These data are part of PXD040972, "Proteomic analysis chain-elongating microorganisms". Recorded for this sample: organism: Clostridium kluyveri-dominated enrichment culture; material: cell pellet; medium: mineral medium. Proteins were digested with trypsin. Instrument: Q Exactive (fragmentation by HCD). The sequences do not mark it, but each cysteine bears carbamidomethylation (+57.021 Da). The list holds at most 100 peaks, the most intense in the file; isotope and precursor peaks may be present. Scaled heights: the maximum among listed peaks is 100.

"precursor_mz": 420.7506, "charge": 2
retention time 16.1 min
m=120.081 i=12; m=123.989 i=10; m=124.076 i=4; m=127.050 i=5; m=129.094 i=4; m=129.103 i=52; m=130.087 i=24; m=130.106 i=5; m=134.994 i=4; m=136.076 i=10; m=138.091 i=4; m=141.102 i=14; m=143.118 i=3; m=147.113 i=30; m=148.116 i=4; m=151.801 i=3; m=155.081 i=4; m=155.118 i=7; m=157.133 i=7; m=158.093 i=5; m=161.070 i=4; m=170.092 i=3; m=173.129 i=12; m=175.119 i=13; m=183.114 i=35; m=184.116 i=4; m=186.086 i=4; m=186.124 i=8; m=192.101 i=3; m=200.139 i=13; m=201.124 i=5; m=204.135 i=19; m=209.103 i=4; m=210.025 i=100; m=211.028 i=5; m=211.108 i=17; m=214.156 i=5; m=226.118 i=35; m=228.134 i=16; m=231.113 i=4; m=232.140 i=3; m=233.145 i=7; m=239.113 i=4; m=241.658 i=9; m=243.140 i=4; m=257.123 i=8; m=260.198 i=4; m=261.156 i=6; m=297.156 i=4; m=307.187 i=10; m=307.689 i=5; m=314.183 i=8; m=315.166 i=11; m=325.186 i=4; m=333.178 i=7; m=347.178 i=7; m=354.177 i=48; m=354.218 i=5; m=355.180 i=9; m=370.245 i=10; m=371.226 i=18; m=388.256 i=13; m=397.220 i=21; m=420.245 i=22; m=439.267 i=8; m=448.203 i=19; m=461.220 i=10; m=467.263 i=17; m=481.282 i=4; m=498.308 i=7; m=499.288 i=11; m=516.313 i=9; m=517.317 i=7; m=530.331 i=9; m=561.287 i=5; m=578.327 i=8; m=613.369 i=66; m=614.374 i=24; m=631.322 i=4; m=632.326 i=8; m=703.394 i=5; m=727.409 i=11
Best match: INPQQIK - 99%
Modifications: none | Precursor mass error: +0.2 ppm | Intensity explained: 43% | Bonds covered: 6 of 6 | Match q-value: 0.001
Marked peaks:
- 129.103: y(1)-H2O
- 130.087: y(1)-NH3
- 130.106: y(1)-H2O iso1
- 147.113: y(1)
- 148.116: y(1) iso1
- 200.139: a(2)
- 211.108: b(2)-NH3
- 228.134: b(2)
- 260.198: y(2)
- 307.187: y(5)++
- 307.689: y(5)++ iso1
- 325.186: b(3)
- 354.177: int(PQQ)
- 355.180: int(PQQ) iso1
- 370.245: y(3)-H2O
- 371.226: y(3)-NH3
- 388.256: y(3)
- 467.263: int(PQQI)
- 499.288: y(4)-NH3
- 516.313: y(4)
- 517.317: y(4) iso1
- 613.369: y(5)
- 614.374: y(5) iso1
- 727.409: y(6)